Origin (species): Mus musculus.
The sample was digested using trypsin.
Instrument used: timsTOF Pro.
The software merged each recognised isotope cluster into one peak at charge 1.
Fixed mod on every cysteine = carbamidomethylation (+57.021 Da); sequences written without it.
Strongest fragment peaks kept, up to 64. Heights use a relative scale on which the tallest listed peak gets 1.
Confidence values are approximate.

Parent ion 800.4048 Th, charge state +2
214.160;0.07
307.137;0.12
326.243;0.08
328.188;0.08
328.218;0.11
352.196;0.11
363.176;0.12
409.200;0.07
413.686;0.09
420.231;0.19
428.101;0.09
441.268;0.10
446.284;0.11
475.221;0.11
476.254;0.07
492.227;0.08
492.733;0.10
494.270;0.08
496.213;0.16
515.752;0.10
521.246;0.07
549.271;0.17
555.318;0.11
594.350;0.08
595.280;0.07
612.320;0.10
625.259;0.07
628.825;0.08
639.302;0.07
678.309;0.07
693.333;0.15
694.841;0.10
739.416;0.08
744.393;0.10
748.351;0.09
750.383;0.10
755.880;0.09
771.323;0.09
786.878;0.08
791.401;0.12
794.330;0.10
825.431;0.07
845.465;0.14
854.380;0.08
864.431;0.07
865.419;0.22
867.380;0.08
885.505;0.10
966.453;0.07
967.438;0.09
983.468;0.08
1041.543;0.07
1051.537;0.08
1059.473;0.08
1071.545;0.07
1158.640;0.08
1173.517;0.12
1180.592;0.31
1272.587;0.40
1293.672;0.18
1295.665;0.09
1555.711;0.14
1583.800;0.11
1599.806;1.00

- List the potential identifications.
  TIIVDGHSVEELCK
How sure: near certain

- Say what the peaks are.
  [(326.24, "internal-IIV"), (328.19, "internal-IVD"), (328.22, "b3"), (420.23, "y3"), (441.27, "internal-IIVD"), (492.23, "y8-H2O++"), (492.73, "y8-NH3++"), (521.25, "y9-NH3++"), (549.27, "y4"), (678.31, "y5"), (693.33, "y12++"), (791.40, "prec-H2O++"), (983.47, "y8-H2O"), (1051.54, "b10"), (1173.52, "y10"), (1180.59, "b11"), (1272.59, "y11"), (1293.67, "b12"), (1599.81, "prec")]

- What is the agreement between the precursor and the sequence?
  The calculated m/z comes out at 800.4060, for an error of -1.5 ppm.

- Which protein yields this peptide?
  Transketolase (Tkt, P40142), residues 213 to 226.